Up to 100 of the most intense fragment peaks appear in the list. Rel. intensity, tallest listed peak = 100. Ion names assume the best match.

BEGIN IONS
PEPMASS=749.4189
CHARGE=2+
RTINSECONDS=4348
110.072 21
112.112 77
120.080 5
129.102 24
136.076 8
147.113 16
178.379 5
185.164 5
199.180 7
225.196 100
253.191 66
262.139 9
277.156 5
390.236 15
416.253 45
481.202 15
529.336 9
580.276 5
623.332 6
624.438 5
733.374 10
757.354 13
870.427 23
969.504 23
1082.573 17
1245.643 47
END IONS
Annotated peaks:
  147.113 y1 +K
  262.139 y2 +D
  390.236 y3 +K
  733.374 y6 +DEV
  870.427 y7 +H
  969.504 y8 +V
  1082.573 y9 +I
  1245.643 y10 +Y
  623.332 y10 2+
  253.191 b2 +[+26.0157]-II
  416.253 b3 +Y
  529.336 b4 +I
  129.102 y1-H2O
  112.112 a1
  225.196 a2
  277.156 int. IY
  481.202 int. VHDE
  110.072 H immonium
  136.076 Y immonium
Matches: {"[+26.0157]-IIYIVHDEVKDK": "85%"}
Mods: an acetaldehyde adduct on the N-terminus
Calculated monoisotopic mass: 1496.8239 Da
Precursor error: -0.4 ppm
Share of listed intensity explained: 92%
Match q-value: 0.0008
Protein match: Proteasome subunit alpha type-3 (PSMA3, P25788)
Precursor neutral mass: 1496.823 Da
Order taken from the database: I1-I2, D7-V9

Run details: Taxon: Homo sapiens. Formaldehyde cross-linking, lysis with bortezomib, anti-FLAG agarose pull-down, 3xFLAG peptide elution, decrosslinking in LDS buffer, short SDS-PAGE, in-gel trypsin digestion, LC-MS/MS on Q Exactive. Conditions of this sample: strain: HCT116; material: cells; genotype: PSMD6-EGFP-3xFLAG knock-in (homozygous); treatment: formaldehyde cross-linking 0.2%; extract: anti-FLAG pull-down, FLAG peptide elution. Proteins were subjected to digestion with trypsin. Fragmentation by HCD; spectra measured on Q Exactive.